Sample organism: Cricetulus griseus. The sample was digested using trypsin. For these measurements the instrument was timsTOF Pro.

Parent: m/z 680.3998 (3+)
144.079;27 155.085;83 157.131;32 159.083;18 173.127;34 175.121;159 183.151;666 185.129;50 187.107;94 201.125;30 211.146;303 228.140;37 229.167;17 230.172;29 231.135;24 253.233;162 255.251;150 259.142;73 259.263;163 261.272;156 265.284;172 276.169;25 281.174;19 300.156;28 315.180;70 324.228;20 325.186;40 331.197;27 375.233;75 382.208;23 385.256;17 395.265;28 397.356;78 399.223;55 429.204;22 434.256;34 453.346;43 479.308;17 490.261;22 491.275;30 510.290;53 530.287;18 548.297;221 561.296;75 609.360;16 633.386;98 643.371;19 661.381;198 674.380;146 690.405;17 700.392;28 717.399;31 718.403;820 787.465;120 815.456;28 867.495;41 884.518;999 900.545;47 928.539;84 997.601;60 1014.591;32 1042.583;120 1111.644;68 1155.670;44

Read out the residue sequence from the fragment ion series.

With m/z 680.3998 and charge 3+, the precursor has a neutral mass of 2038.178 Da.

The y series is read from the C-terminus and starts from water plus a proton (19.018):
y1 175.121: +156.103 = R
y2 276.169: +101.048 = T
y3 375.233: +99.064 = V
y4 490.261: +115.028 = D
y5 561.296: +71.035 = A
y6 674.380: +113.084 = L/I
y7 787.465: +113.085 = L/I
y8 884.518: +97.053 = P
y9 997.601: +113.083 = L/I
y10 1111.644: +114.043 = N
Going from the last y ion to the whole peptide (MH+): 927.54 = unidentified residues

The b ladder begins at 1.007 (a proton) and is read from the N-terminus:
b1 434.256: +433.249 = E with the terminal +304.21
b2 491.275: +57.019 = G
b3 548.297: +57.022 = G
b4 661.381: +113.084 = L/I
b5 718.403: +57.022 = G
b6 815.456: +97.053 = P
b7 928.539: +113.083 = L/I
b8 1042.583: +114.044 = N
b9 1155.670: +113.087 = L/I

Peptide match [TMTpro]-EGGLGPLNIPLLADVTR; calc. mass 2038.175 Da. Caveat: nothing in these steps tells L from I.

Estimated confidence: very strong, 99%
Identified fragments:
mz,ion
173.13,internal-VT-CO
175.12,y1
185.13,internal-LA
201.13,internal-VT
259.14,y2-NH3
276.17,y2
300.16,internal-LAD
324.23,internal-IPL
325.19,internal-PLN
375.23,y3
382.21,internal-GPLN
395.27,internal-PLLA
399.22,internal-LADV
434.26,b1
490.26,y4
491.28,b2
510.29,internal-PLLAD
530.29,b3-H2O
548.30,b3
561.30,y5
609.36,internal-PLLADV
633.39,a4
643.37,b4-H2O
661.38,b4
674.38,y6
690.41,a5
700.39,b5-H2O
718.40,b5
787.47,y7
815.46,b6
867.50,y8-NH3
884.52,y8
900.55,a7
928.54,b7
997.60,y9
1014.59,a8
1042.58,b8
1111.64,y10
1155.67,b9